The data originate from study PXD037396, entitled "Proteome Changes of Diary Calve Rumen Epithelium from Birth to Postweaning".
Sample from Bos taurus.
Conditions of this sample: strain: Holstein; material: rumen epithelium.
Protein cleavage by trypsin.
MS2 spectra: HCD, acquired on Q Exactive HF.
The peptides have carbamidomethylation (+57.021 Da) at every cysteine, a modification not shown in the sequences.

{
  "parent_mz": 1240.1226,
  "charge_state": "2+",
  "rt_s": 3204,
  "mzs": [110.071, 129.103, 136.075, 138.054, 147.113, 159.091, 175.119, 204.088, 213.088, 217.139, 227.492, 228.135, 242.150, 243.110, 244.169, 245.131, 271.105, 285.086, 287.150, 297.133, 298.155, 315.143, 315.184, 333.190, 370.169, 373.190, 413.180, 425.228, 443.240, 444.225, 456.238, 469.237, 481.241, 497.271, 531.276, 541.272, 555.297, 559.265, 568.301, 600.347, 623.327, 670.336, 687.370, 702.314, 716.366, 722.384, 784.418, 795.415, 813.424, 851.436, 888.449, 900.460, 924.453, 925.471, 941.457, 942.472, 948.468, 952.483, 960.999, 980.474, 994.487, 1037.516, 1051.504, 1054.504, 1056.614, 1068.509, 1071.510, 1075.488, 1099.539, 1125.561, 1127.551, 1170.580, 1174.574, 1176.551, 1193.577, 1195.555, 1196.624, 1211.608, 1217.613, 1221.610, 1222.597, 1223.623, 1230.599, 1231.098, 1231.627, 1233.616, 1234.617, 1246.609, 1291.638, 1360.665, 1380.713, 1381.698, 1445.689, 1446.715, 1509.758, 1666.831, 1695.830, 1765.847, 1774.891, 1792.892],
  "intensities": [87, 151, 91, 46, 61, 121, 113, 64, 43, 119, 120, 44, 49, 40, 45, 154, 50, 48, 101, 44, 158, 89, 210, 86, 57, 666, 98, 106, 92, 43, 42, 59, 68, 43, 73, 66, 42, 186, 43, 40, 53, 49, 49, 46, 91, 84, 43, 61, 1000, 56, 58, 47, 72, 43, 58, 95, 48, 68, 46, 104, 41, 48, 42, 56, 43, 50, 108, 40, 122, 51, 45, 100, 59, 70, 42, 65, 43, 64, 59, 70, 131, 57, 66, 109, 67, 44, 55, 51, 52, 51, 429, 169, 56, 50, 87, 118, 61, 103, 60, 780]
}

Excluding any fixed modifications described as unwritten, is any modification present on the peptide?
No modifications to list.

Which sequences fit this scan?
MIQWKPWEPLVEEPPASQWK
Confidence: 99%

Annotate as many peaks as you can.
813.424 y7 | 1792.892 y15 | 373.190 b3 | 1380.713 y12 | 559.265 b4 | 245.131 b2 | 129.103 y1-H2O | 1099.539 b8 | 159.091 W immonium | 217.139 a2 | 1666.831 b13 | 1071.510 y9 | 287.150 internal QW-CO | 1170.580 y10 | 413.180 internal PWE | 942.472 y8 | 443.240 y3-H2O | 716.366 y6 | 315.143 internal QW | 1509.758 y13 | 333.190 y2 | 722.384 internal PWEPLV | 531.276 a4 | 924.453 y8-H2O | 481.241 internal PPASQ | 952.483 b7-H2O | 795.415 y7-H2O | 147.113 y1 | 1695.830 y14 | 1774.891 y15-H2O | 687.370 b5 | 242.150 internal IQ | 670.336 b5-NH3 | 960.999 y16²⁺ | 444.225 y3-NH3 | 568.301 internal PLVEE | 784.418 b6

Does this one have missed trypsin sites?
Zero.

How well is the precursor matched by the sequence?
Theoretical m/z 1240.1276; mass error -4.0 ppm.

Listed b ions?
b2, b3, b4, b5, b6, b8 and b13.